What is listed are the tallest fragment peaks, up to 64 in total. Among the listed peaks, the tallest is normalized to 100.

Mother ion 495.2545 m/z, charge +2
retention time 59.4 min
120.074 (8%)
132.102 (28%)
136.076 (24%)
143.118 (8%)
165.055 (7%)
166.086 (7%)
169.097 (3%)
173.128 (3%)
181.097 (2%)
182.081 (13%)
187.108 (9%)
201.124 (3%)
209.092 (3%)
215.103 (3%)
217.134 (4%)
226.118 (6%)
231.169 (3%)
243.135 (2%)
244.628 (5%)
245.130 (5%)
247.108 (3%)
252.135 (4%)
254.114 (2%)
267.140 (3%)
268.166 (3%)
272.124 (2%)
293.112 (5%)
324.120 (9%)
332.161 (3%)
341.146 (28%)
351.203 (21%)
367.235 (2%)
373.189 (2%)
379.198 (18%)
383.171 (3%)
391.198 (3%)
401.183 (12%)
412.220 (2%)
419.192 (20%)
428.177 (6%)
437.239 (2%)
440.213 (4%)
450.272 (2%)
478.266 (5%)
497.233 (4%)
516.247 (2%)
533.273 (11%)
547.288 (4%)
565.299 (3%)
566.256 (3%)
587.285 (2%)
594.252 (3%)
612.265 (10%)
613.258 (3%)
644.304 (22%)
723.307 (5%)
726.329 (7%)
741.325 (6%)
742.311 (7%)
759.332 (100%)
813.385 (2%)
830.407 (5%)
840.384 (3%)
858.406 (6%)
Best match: FPSSPQDVL
Probability: 98%
Competing matches: n/a
PTMs: none
Elemental formula: C45H68N10O15
Calculated mass: 988.4866 Da
Error: +8.0 ppm
Matched intensity: 58%
Protein: Protein AAR2 homolog (AAR2, Q9Y312)
Location: 244-252
Neutral mass: 988.494 Da
Order taken from the database: F1-P2
Ion assignments: [(132.102, "y1"), (187.108, "DV-28 internal"), (215.103, "DV internal"), (217.134, "a2"), (226.118, "PQ internal"), (231.169, "y2"), (245.130, "b2"), (254.114, "PSS-18 internal"), (272.124, "PSS internal"), (332.161, "b3"), (341.146, "PQD internal"), (391.198, "a4"), (401.183, "b4-18"), (419.192, "b4"), (428.177, "SPQD internal"), (440.213, "PQDV internal"), (497.233, "PSSPQ internal"), (516.247, "b5"), (612.265, "PSSPQD internal"), (644.304, "b6"), (741.325, "b7-18"), (742.311, "b7-17"), (759.332, "b7"), (830.407, "a8"), (840.384, "b8-18"), (858.406, "b8")]

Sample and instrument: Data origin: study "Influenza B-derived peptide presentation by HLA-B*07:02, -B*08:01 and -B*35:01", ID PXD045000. The sample under study is from Homo sapiens. Experimental condition: strain: C1R.B*35:01; material: B-lymphoblastoid cells; genotype: transfected with HLA-B*35:01; treatment: uninfected; extract: HLA class I peptides immunopurified with W6/32 antibody; fraction: pool 9. The peptides went into the measurement without being digested by a protease. These spectra were measured on Q Exactive.